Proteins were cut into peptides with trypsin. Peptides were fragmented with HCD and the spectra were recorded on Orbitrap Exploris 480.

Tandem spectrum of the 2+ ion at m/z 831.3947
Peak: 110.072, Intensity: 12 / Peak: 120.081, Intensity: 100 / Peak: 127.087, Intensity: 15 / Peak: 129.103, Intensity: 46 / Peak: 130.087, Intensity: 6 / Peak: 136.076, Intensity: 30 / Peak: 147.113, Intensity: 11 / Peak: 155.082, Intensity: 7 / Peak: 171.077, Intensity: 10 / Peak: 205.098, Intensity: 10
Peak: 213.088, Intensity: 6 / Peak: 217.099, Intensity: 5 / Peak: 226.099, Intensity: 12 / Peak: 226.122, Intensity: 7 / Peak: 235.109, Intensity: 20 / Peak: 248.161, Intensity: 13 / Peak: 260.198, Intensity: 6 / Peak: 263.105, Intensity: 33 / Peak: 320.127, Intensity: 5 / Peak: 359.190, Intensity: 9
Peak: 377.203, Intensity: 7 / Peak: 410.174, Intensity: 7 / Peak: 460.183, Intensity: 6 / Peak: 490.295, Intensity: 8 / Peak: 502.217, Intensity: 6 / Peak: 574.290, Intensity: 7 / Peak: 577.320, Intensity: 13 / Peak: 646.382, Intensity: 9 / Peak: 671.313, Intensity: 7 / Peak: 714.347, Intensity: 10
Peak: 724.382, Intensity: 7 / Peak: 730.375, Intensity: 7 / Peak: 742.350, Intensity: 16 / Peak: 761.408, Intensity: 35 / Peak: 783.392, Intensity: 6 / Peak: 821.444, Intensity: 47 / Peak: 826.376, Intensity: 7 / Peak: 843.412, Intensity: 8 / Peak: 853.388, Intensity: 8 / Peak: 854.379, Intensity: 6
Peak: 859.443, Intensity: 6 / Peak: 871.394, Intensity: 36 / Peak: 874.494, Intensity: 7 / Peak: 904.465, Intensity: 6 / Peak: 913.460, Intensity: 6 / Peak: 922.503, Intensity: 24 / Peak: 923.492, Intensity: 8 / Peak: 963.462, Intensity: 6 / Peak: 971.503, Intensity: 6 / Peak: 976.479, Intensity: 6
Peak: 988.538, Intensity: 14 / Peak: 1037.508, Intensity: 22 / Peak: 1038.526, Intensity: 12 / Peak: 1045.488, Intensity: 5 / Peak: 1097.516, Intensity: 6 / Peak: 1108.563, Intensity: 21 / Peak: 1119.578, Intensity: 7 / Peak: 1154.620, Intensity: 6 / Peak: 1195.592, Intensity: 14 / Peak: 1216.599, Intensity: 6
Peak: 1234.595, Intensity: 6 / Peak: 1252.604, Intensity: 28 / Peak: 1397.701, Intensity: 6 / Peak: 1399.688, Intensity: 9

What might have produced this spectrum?
FDFGSADTPFSLETK 99%

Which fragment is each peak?
120.081 imm F, 129.103 y1-H2O, 130.087 y1-NH3, 147.113 y1, 205.098 internal-FG, 235.109 a2, 248.161 y2, 263.105 b2, 320.127 internal-DFG, 359.190 y3-H2O, 377.203 y3, 410.174 b3, 490.295 y4, 574.290 internal-PFSLE, 577.320 y5, 724.382 y6, 821.444 y7, 904.465 y8-H2O, 922.503 y8, 1037.508 y9, 1108.563 y10, 1195.592 y11, 1234.595 y12-H2O, 1252.604 y12, 1399.688 y13

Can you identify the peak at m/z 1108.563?
The ion observed at m/z 1108.563 is y10. It represents the last 10 residues (ADTPFSLETK), charge 1+.

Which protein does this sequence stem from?
Microtubule-associated protein (LOC110082539, A0ABM5GME4, Pogona vitticeps), residues 1014 to 1028.

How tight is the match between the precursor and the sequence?
The calculated m/z is 831.3883, so the error is +7.7 ppm.